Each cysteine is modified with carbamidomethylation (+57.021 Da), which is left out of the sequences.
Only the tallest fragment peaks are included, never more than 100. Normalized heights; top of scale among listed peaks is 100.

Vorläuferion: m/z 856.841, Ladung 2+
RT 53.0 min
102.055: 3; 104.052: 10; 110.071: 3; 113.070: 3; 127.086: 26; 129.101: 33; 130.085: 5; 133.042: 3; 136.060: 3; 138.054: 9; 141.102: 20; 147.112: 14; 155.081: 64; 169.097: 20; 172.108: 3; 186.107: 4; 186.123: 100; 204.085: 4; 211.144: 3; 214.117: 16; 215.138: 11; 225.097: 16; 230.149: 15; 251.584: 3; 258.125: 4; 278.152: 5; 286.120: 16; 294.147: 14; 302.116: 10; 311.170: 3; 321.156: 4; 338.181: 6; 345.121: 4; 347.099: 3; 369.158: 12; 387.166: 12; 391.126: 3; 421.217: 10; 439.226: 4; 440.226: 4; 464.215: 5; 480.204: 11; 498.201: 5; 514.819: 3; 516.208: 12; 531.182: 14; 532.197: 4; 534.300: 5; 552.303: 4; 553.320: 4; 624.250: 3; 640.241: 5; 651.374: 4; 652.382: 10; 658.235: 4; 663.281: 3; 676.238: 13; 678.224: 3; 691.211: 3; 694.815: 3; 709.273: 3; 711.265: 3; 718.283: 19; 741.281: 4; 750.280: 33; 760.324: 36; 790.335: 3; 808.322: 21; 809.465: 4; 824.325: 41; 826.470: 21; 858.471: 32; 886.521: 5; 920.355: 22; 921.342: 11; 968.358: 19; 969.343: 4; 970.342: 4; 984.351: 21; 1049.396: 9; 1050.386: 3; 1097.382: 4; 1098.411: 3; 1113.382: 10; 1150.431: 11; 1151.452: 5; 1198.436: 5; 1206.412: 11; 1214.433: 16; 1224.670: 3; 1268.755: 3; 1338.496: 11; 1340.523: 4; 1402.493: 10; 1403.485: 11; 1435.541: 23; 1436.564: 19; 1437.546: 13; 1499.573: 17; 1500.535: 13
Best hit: NVPGMTECPSCGEM(+15.99)K (uncertain, 55%); NVPGM(+15.99)TECPSCGEMK (uncertain, 45%)
Observed mass: 1711.667 Da
Matched peaks, assuming the first:
102.06: imm E
104.05: imm M
129.10: y1-H2O
130.09: y1-NH3
133.04: imm C(cam)
147.11: y1
186.12: a2
214.12: b2
230.15: y2-CH4SO
286.12: internal PGM
294.15: y2
311.17: b3
345.12: internal CPS
347.10: internal CGE
387.17: internal PGMT
391.13: internal TEC
480.20: y4
516.21: internal PGMTE
531.18: internal PSCGE
640.24: y5
676.24: internal PGMTEC
718.28: y13-CH4SO++
741.28: y13-H2O++
750.28: y13++
760.32: y7-CH4SO
824.33: y7
920.36: y8-CH4SO
984.35: y8
1049.40: y9-CH4SO
1113.38: y9
1214.43: y10
1338.50: y12-CH4SO
1402.49: y12
1403.49: y12 isotope
1499.57: y13

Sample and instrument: The sample analysed here came from Bacillus subtilis subsp. subtilis str. 168. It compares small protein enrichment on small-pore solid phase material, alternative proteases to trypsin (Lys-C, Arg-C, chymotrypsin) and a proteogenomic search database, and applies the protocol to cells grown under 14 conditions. Proteolytic enzyme: trypsin. The data were collected using HCD fragmentation.